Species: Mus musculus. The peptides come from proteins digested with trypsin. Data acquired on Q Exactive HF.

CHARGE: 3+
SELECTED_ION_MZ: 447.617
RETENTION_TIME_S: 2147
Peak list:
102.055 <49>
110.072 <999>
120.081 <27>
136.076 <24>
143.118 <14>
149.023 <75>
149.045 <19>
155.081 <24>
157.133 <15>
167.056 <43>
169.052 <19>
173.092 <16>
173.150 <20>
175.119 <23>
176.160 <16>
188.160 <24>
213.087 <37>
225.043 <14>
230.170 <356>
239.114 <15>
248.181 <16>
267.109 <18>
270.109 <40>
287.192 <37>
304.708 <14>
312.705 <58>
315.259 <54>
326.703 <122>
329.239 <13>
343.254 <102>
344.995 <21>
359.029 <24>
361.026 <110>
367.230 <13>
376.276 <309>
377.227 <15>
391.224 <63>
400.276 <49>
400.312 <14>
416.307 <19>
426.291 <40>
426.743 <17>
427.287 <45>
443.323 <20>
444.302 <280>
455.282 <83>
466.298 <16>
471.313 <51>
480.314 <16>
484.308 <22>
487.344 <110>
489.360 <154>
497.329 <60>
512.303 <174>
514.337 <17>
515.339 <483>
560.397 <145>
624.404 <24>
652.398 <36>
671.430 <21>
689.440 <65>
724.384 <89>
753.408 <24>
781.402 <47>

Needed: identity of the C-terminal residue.
Lysine, K.

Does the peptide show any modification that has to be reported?
Yes, it bears a TMT 6/10/11-plex tag on the N-terminus and a TMT 6/10/11-plex tag on K8.

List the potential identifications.
* (+229.16)-ITAHEALK(+229.16) - 0.99

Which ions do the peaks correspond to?
y_1 at 376.276, y_2 at 489.360, y_3 at 560.397, y_4 at 689.440, b_1 at 343.254, b_2 at 444.302, b_3 at 515.339, b_4 at 652.398, b_4^2 at 326.703, b_5^2 at 391.224, b_6^2 at 426.743, y_4-H2O at 671.430, b_2-H2O at 426.291, b_3-H2O at 497.329, a_1 at 315.259, a_2 at 416.307, a_3 at 487.344, a_4 at 624.404, int TA-H2O at 155.081, int TA at 173.092, int HE-CO at 239.114, int HE at 267.109, imm E at 102.055, imm H at 110.072, cleaved tag at 230.170

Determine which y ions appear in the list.
y1, y2, y3 and y4.

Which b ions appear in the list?
b1, b2, b3, b4, b5 and b6.